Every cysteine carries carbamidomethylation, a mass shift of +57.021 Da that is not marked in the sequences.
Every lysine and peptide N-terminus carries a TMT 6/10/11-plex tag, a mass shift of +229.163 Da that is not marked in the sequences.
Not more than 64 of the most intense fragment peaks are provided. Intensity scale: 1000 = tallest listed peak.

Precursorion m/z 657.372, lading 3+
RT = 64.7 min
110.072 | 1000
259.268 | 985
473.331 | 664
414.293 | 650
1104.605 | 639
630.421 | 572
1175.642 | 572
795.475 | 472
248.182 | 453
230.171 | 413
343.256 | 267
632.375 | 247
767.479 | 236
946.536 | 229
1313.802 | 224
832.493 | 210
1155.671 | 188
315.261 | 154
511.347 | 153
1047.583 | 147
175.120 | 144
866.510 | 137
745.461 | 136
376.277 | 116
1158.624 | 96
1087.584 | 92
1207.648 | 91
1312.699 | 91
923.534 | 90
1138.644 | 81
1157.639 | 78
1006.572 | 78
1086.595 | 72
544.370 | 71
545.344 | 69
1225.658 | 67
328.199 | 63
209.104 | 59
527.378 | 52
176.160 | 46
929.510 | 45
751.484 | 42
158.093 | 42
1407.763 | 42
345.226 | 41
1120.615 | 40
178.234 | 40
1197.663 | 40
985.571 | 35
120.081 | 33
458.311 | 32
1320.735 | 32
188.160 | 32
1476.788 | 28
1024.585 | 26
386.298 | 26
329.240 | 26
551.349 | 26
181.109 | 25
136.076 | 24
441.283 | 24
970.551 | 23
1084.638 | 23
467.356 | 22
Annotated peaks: immonium H at 110.072, immonium F at 120.081, y1-NH3 at 158.093, y1 at 175.120, HA-CO internal at 181.109, HA internal at 209.104, whole tag at 230.171, a1 at 315.261, y3-NH3 at 328.199, b1 at 343.256, y3 at 345.226, a2 at 386.298, b2 at 414.293, y4-NH3 at 441.283, y4 at 458.311, b3 at 511.347, y5 at 545.344, y6 at 632.375, y7 at 745.461, a5 at 767.479, b5 at 795.475, y8 at 832.493, b6 at 866.510, b7 at 923.534, y9-NH3 at 929.510, y9 at 946.536, b8-H2O at 1006.572, b8 at 1024.585, y10 at 1047.583, y11-H2O at 1086.595, y11-NH3 at 1087.584, y11 at 1104.605, b9-H2O at 1120.615, y12-H2O at 1157.639, y12-NH3 at 1158.624, y12 at 1175.642, a10 at 1197.663, b10-H2O at 1207.648, b10 at 1225.658, y13 at 1312.699, b11-H2O at 1320.735, b12-H2O at 1407.763
Putative peptide: IAPFHAGTNSISSIGLR
Estimated probability: 0.99
Intensity explained: 66% | Backbone bonds with an ion: 15 of 16 | Source protein: Putative ring-cleaving dioxygenase MhqA (mhqA, O34689) | Protein positions: 67-83 | Organism: Bacillus subtilis | Residues whose order the peaks leave open: G15-L16

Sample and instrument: In terms of species, the sample is from Bacillus subtilis PY79. Sample details: strain: PY79; material: mature spores; extract: high pH reversed-phase peptide fraction; fraction: 8. Protease used: trypsin. Note that the instrument was Orbitrap Fusion.